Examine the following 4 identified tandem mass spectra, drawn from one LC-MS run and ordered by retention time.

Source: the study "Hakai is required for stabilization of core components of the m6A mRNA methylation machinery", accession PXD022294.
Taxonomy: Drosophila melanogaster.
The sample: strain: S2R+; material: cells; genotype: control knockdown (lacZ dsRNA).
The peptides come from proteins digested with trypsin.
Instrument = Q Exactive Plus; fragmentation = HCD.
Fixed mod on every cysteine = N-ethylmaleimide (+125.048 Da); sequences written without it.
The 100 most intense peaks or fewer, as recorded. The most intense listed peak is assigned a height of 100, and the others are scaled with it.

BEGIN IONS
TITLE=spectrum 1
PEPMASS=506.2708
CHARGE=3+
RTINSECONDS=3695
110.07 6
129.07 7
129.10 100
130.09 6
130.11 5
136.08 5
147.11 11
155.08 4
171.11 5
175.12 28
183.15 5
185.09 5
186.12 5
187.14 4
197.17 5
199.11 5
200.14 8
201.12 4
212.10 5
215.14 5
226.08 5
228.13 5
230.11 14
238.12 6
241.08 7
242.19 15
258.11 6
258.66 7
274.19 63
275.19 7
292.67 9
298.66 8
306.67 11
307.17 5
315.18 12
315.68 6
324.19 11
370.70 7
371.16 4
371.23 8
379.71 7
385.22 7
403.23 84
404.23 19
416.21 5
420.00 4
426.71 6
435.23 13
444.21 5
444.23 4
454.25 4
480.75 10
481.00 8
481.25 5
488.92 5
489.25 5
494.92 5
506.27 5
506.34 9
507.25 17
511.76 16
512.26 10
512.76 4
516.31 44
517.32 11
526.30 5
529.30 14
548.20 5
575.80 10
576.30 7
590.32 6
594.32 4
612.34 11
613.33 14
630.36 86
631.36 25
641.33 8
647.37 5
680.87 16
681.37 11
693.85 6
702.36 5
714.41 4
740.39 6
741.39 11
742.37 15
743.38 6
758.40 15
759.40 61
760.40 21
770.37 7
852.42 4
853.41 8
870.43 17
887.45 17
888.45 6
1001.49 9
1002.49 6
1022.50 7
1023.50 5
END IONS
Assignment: LKESATQENIEVR
Reliability: very strong, 99%
Lower-ranked matches: -
PTMs: none; Error: +0.8 ppm; Stretches of unproven order: S4-A5
Assignments: 403.23 y3 | 274.19 y2 | 759.40 y6 | 516.31 y4 | 175.12 y1 | 760.40 y6+i | 404.23 y3+i | 887.45 b8 | 758.40 b7 | 742.37 y6-NH3 | 242.19 b2 | 230.11 int. TQ | 529.30 b5 | 613.33 y5-NH3 | 435.23 b8-H2O^2 | 306.67 b6-H2O^2 | 517.32 y4+i | 612.34 b6-H2O | 1001.49 b9 | 371.23 b3 | 200.14 int. NI-CO | 275.19 y2+i | 370.70 b7-H2O^2 | 385.22 y3-H2O | 379.71 b7^2 | 258.66 y4^2 | 693.85 y12-NH3^2 | 743.38 y6-NH3+i | 888.45 b8+i | 258.11 int. QE | 1002.49 b9+i | 740.39 b7-H2O | 315.68 b6^2 | 307.17 b6-H2O^2+i | 506.27 parent^3 | 212.10 int. TQ-H2O | 416.21 int. KESA | 228.13 int. NI | 702.36 y12^2 | 444.23 b8^2

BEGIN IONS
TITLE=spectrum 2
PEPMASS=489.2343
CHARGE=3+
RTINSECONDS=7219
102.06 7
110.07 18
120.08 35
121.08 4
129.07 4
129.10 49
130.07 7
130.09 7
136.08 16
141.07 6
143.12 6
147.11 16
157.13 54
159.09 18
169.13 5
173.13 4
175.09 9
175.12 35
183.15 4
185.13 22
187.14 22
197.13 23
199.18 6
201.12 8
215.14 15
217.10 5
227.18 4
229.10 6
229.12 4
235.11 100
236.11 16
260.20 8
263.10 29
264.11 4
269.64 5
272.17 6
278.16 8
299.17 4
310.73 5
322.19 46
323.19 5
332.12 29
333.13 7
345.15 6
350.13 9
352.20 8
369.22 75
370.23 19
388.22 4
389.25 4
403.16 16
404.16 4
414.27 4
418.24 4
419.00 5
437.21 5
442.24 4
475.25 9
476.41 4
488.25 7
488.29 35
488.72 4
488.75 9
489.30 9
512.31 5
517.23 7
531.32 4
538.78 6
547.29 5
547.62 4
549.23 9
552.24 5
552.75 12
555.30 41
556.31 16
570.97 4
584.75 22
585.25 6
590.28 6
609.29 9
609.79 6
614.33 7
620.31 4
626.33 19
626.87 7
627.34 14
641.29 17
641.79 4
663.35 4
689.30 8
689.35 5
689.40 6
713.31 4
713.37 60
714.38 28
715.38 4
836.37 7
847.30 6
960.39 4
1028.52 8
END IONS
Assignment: ALIANM(ox)FHDDFR
Reliability: very strong, 99%
Lower-ranked matches: -
PTMs: oxidation on M6; Error: -0.6 ppm; Stretches of unproven order: A1-L2, N5-M6
Assignments: 157.13 a2 | 322.19 y2 | 120.08 imm. F | 175.12 y1 | 584.75 y9^2 | 185.13 b2 | 110.07 imm. H | 641.29 y10^2 | 552.75 y9-CH4SO^2 | 549.23 y8^2 | 609.29 y10-CH4SO^2 | 689.30 y5 | 333.13 int. ANM(ox) | 517.23 y8-CH4SO^2 | 836.37 y6 | 345.15 y5^2 | 585.25 y9^2+i | 609.79 y10-CH4SO^2+i | 552.24 y4 | 437.21 y3 | 323.19 y2+i | 641.79 y10^2+i | 121.08 imm. F+i | 299.17 int. IAN

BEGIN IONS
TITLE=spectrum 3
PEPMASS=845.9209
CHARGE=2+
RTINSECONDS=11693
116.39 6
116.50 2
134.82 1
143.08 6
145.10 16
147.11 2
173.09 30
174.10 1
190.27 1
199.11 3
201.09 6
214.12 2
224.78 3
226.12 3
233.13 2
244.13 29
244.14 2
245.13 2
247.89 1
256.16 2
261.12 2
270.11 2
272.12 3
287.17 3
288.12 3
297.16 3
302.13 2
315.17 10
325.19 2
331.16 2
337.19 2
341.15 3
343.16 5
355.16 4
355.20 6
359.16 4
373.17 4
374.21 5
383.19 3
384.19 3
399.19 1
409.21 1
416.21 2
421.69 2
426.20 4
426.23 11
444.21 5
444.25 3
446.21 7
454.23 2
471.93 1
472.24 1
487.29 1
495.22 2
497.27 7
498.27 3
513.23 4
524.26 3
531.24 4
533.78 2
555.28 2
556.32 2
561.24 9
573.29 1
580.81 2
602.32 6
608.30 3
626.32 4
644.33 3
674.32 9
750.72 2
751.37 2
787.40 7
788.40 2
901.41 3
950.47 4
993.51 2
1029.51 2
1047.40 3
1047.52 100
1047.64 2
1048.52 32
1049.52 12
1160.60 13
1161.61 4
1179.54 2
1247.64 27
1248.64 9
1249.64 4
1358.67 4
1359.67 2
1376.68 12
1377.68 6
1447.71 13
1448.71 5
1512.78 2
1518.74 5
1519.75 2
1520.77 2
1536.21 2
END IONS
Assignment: TAAAESLPYLLDCAK
Reliability: very strong, 99%
Lower-ranked matches: -
PTMs: only the fixed ones; Error: -0.7 ppm; Stretches of unproven order: T1-A2, C13-A14
Assignments: 1047.52 y8 | 1048.52 y8+i | 173.09 b2 | 244.13 b3 | 1247.64 y10 | 145.10 a2 | 1447.71 y12 | 1160.60 y9 | 1376.68 y11 | 1049.52 y8+2i | 315.17 b4 | 1248.64 y10+i | 674.32 y5 | 561.24 y4 | 446.21 y3 | 787.40 y6 | 1377.68 y11+i | 602.32 int. PYLLD | 143.08 int. AA | 201.09 int. AE | 1448.71 y12+i | 444.21 b5 | 374.21 int. LPY | 1518.74 y13 | 343.16 int. AAAE | 626.32 b7-H2O | 513.23 b6-H2O | 426.20 b5-H2O | 1249.64 y10+2i | 1358.67 y11-H2O | 531.24 b6 | 950.47 y7 | 359.16 int. AAES | 1161.61 y9+i | 644.33 b7 | 524.26 y8^2 | 226.12 b3-H2O | 272.12 int. AAE | 287.17 a4 | 288.12 int. AES | 297.16 b4-H2O | 1520.77 y13+2i | 1029.51 y8-H2O | 580.81 y9^2 | 214.12 int. AAA | 270.11 int. AES-H2O | 788.40 y6+i | 233.13 int. PY-CO | 261.12 int. PY | 245.13 b3+i | 1359.67 y11-H2O+i | 1519.75 y13+i | 416.21 a5 | 147.11 y1 | 174.10 b2+i | 487.29 int. LPYL

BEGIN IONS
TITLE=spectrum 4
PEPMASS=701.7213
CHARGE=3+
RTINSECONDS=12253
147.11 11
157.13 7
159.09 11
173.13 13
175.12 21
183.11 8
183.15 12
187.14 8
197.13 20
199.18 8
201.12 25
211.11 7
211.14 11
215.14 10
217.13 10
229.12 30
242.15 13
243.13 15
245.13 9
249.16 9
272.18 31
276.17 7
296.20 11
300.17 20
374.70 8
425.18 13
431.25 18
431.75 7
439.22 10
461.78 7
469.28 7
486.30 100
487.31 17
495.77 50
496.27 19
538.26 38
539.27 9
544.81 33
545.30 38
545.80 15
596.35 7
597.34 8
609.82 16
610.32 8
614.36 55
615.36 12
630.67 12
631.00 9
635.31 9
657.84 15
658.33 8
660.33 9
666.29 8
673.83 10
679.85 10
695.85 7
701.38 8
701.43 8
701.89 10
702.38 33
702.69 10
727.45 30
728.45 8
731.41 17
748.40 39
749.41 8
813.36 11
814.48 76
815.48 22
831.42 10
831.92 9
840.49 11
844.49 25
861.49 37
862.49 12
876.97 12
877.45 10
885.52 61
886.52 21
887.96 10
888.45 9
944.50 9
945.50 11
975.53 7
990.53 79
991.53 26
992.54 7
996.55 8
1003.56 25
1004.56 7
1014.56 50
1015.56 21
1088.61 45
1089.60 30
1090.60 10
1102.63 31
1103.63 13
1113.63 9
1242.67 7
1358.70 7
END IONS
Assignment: SAHELPLLEVEASLQPITR
Reliability: very strong, 99%
Lower-ranked matches: -
PTMs: none; Error: +2.3 ppm; Stretches of unproven order: S1-E4, P16-I17
Assignments: 486.30 y4 | 990.53 b9 | 814.48 y7 | 885.52 y8 | 614.36 y5 | 495.77 b9^2 | 1014.56 y9 | 748.40 b7 | 545.30 b10^2 | 538.26 b5 | 861.49 b8 | 727.45 y6 | 229.12 int. EV | 991.53 b9+i | 201.12 int. SL | 815.48 y7+i | 175.12 y1 | 1015.56 y9+i | 886.52 y8+i | 197.13 int. IT-H2O | 496.27 b9^2+i | 431.25 b8^2 | 487.31 y4+i | 609.82 b11^2 | 545.80 b10^2+i | 243.13 int. EL | 173.13 int. SL-CO | 242.15 int. LQ | 425.18 b4 | 183.15 int. LP-CO | 862.49 b8+i | 615.36 y5+i | 211.14 int. LP | 679.85 b13-H2O^2 | 215.14 int. IT | 1113.63 y10 | 539.27 b5+i | 635.31 b6 | 749.41 b7+i | 610.32 b11^2+i | 728.45 y6+i | 183.11 int. SL-H2O | 187.14 int. IT-CO | 374.70 b7^2 | 597.34 y5-NH3 | 996.55 y9-H2O | 469.28 y4-NH3 | 596.35 y5-H2O | 276.17 y2 | 431.75 b8^2+i | 211.11 int. EV-H2O | 1242.67 y11 | 992.54 b9+2i | 1358.70 b13-H2O